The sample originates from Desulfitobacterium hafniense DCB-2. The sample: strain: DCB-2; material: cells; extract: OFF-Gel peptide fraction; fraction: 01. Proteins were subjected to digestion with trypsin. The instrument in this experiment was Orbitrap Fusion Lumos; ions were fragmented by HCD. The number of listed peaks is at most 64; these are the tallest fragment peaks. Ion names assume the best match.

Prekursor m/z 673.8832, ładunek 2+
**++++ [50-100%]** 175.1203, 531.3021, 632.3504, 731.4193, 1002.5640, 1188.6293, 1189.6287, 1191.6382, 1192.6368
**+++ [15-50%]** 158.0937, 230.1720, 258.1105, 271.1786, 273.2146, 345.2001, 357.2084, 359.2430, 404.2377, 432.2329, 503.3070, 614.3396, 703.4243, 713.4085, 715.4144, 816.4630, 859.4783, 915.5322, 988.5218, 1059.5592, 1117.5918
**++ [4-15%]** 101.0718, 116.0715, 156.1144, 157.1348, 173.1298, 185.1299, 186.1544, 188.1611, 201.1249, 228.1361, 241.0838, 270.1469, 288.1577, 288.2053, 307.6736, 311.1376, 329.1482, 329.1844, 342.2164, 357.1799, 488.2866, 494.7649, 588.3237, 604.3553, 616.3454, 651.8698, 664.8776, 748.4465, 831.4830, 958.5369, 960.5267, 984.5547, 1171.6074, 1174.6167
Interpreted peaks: 175.1203 is y1, 288.2053 is y2, 359.2430 is y3, 488.2866 is y4, 616.3454 is y5, 715.4144 is y6, 816.4630 is y7, 915.5322 is y8, 1002.5640 is y9, 345.2001 is b1, 432.2329 is b2, 531.3021 is b3, 632.3504 is b4, 731.4193 is b5, 859.4783 is b6, 988.5218 is b7, 1059.5592 is b8, 158.0937 is y1-NH3, 271.1786 is y2-NH3, 342.2164 is y3-NH3, 984.5547 is y9-H2O, 614.3396 is b4-H2O, 713.4085 is b5-H2O, 404.2377 is a2, 503.3070 is a3, 604.3553 is a4, 703.4243 is a5, 831.4830 is a6, 960.5267 is a7, 664.8776 is parent-H2O 2+, 157.1348 is int(AL-CO), 173.1298 is int(VT-CO), 185.1299 is int(AL), 201.1249 is int(VT), 228.1361 is int(VQ), 258.1105 is int(QE), 270.1469 is int(SVT-H2O), 288.1577 is int(SVT), 311.1376 is int(QEA-H2O), 329.1482 is int(QEA), 329.1844 is int(TVQ), 357.1799 is int(VQE), 101.0718 is imm Q, 230.1720 is intact tag
Sequences that fit:
* [TMT6plex]-DSVTVQEALR (confident)
Modified residues: a TMT 6/10/11-plex tag on the N-terminus; Precursor error: +8.5 ppm; Protein match: Transcriptional regulatory protein (Dhaf_1239, B8G181); Residues: 89-98; Taxon: Desulfitobacterium hafniense